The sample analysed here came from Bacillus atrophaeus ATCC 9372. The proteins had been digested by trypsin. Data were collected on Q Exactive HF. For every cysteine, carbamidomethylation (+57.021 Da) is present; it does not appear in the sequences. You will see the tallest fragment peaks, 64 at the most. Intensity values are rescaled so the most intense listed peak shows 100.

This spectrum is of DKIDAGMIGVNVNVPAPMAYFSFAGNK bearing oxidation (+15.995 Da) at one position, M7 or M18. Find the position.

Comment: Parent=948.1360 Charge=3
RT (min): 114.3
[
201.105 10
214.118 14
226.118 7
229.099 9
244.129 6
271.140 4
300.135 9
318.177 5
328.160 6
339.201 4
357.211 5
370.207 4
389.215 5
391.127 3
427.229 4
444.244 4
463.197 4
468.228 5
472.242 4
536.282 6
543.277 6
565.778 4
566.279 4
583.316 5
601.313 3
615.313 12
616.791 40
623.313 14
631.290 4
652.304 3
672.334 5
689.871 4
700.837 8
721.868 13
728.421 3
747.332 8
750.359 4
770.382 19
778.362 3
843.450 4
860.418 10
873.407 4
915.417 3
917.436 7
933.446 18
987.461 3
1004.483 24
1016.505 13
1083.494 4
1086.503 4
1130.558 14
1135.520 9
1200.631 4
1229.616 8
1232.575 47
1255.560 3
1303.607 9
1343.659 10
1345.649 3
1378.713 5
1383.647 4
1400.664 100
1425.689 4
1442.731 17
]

Take y11++ at 616.791, y11 at 1232.575 and y13 at 1400.664: this evidence fits M7 and not M18. site: M7 | peptide: DKIDAGM(+15.99)IGVNVNVPAPMAYFSFAGNK.

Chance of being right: 0.99
Identified fragments: 201.105 PM-CO internal, 214.118 VN internal, 226.118 b2-H2O, 229.099 PM internal, 244.129 b2, 271.140 GVN internal, 300.135 APM internal, 318.177 y3, 328.160 NVN internal, 339.201 b3-H2O, 357.211 b3, 370.207 GVNV internal, 389.215 y4, 391.127 DAGM(+15.99) internal, 427.229 VNVN internal, 444.244 a4, 463.197 PMAY internal, 468.228 PAPMA internal, 472.242 b4, 536.282 y5, 543.277 b5, 565.778 b11++, 566.279 b11++ isotope, 615.313 b12++, 616.791 y11++, 623.313 y6, 631.290 PAPMAY internal, 652.304 y12++, 672.334 b13++, 700.837 y13++, 721.868 b14++, 747.332 b7, 770.382 y7, 860.418 b8, 917.436 b9, 933.446 y8, 987.461 y9-NH3, 1004.483 y9, 1016.505 b10, 1130.558 b11, 1135.520 y10, 1229.616 b12, 1232.575 y11, 1303.607 y12, 1343.659 b13, 1383.647 y13-NH3, 1400.664 y13, 1425.689 b14-NH3, 1442.731 b14